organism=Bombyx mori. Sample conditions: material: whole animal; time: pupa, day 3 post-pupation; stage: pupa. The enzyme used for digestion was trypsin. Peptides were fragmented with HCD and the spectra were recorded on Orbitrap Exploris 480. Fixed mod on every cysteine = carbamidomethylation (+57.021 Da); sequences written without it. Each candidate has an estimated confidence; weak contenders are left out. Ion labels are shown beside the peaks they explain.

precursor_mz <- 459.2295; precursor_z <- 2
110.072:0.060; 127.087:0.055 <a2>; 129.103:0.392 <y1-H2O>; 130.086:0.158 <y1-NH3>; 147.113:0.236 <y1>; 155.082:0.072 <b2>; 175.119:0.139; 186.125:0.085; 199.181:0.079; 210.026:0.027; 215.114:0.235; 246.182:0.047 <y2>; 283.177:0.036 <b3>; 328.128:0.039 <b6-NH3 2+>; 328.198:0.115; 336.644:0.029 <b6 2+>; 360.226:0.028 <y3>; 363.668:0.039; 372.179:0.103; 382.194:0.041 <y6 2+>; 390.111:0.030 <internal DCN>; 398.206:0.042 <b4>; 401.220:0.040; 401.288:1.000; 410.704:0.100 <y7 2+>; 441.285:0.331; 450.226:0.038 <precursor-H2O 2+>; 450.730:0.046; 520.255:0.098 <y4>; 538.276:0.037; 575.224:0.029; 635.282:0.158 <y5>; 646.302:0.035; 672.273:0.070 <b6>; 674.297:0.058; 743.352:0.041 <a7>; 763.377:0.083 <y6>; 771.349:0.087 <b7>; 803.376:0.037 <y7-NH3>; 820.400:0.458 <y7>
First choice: PGKDCNVK, near certain
PTMs: only the fixed ones
Bond coverage: 7 of 7
Source protein: Lysozyme (P48816)
Organism: Bombyx mori